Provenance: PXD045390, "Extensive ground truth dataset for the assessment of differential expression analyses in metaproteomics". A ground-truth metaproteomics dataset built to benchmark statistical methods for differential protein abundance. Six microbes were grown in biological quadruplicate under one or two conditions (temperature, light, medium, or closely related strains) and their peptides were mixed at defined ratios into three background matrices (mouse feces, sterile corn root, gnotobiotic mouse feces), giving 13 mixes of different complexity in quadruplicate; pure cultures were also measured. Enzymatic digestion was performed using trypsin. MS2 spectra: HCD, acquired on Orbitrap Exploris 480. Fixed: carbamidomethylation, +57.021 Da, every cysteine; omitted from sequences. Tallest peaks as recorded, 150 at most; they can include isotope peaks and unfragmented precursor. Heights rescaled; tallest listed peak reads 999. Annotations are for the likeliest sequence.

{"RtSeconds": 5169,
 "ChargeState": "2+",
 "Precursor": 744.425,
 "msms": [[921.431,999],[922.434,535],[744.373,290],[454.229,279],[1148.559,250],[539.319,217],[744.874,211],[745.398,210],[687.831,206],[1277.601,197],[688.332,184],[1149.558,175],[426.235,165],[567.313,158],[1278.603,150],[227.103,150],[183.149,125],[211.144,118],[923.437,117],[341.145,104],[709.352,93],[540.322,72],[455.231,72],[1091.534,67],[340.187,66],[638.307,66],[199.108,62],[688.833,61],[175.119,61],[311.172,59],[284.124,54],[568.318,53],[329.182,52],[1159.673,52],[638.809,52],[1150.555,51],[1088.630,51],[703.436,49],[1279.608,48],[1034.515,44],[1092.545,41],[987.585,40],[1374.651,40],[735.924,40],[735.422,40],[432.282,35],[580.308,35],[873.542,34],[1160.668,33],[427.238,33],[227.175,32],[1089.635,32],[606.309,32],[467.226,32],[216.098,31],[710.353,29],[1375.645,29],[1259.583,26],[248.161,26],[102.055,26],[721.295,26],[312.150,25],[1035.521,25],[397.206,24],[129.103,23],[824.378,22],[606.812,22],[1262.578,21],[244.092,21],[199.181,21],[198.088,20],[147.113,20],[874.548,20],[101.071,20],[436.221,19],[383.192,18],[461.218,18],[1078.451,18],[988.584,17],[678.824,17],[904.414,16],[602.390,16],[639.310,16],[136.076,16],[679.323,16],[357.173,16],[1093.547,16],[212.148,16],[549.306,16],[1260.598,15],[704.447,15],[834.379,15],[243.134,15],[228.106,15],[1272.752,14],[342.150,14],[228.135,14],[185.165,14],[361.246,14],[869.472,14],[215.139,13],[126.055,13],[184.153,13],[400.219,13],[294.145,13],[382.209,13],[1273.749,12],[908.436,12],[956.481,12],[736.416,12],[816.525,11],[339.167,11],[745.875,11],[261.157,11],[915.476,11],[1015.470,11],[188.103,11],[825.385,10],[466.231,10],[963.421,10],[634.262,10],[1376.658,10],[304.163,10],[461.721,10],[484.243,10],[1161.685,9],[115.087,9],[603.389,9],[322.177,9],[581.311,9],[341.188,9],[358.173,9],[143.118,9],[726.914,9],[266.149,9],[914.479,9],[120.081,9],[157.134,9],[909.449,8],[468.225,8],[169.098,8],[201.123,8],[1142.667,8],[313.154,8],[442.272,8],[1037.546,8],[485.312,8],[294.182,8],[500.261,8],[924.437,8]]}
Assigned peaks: 147.113 y1 +K; 248.161 y2 +T; 361.246 y3 +L; 432.282 y4 +A; 602.390 y6 +GI; 703.436 y7 +T; 816.525 y8 +I; 873.542 y9 +G; 987.585 y10 +N; 1088.630 y11 +T; 1159.673 y12 +A; 1272.752 y13 +I; 216.098 b2 +QS; 329.182 b3 +I; 400.219 b4 +A; 129.103 y1-H2O; 198.088 b2-H2O; 311.172 b3-H2O; 382.209 b4-H2O; 383.192 b4-NH3; 484.243 b5-NH3; 101.071 a1; 188.103 a2; 735.422 p-H2O(2+); 603.389 y6 13C; 735.924 p-H2O(2+) 13C; 874.548 y9 13C; 988.584 y10 13C; 1089.635 y11 13C; 1160.668 y12 13C; 1273.749 y13 13C
Match: QSIATNGITGIALTK
Confidence: 0.90
Alternatives: none in contention
Matched intensity: 11%
Bonds covered: 12 of 14
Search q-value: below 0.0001
Order taken from the database: Q1-S2, G10-I11
Likely interfering peptide: LPEGGIPDEIYER (2+, m/z 744.37): 175.119 y1; 211.144 b2; 304.163 y2; 340.187 b3; 397.206 b4; 454.229 b5; 467.226 y3; 567.313 b6; 580.308 y4; 709.352 y5; 824.378 y6; 908.436 b9; 921.431 y7; 1034.515 y8; 1091.534 y9; 1148.559 y10; 1277.601 y11; 1374.651 y12